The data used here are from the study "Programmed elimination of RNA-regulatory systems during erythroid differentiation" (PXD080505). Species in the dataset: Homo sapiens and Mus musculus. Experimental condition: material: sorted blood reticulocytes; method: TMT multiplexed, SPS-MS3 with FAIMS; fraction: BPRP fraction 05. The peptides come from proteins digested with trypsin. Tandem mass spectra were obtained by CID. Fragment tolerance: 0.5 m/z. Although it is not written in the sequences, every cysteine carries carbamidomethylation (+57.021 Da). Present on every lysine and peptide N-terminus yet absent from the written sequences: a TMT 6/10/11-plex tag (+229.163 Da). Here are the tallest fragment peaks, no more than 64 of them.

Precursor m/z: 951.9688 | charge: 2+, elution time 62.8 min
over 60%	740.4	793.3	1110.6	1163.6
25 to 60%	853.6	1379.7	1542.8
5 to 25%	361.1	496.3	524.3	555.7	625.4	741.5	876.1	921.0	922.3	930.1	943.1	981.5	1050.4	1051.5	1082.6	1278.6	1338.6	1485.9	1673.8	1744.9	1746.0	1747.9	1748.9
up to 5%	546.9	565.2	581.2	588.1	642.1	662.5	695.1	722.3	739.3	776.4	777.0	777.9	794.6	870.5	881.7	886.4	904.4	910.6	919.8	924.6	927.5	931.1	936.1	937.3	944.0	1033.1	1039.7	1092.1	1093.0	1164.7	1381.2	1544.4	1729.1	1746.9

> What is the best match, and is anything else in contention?
#1 MYTDIQEPMFTAAR | 99%

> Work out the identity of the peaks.
y5 (565.2); y7 (793.3); y8 (922.3); y9 (1050.4); y10 (1163.6); y11 (1278.6); y12 (1379.7); y13 (1542.8); b1 (361.1); b2 (524.3); b3 (625.4); b4 (740.4); b5 (853.6); b6 (981.5); b7 (1110.6); b9 (1338.6); b10 (1485.9); y7-NH3 (776.4); y8-H2O (904.4); b4-H2O (722.3); a2 (496.3); a7 (1082.6); p-H2O 2+ (943.1); b4 13C (741.5); y9 13C (1051.5); y10 13C (1164.7)

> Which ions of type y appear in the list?
y5, y7, y8, y9, y10, y11, y12 and y13.

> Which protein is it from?
Ubiquilin-4 (Ubqln4, Q99NB8, Mus musculus), residues 280 to 293.

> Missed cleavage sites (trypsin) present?
None were missed.

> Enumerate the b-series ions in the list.
b1, b2, b3, b4, b5, b6, b7, b9 and b10.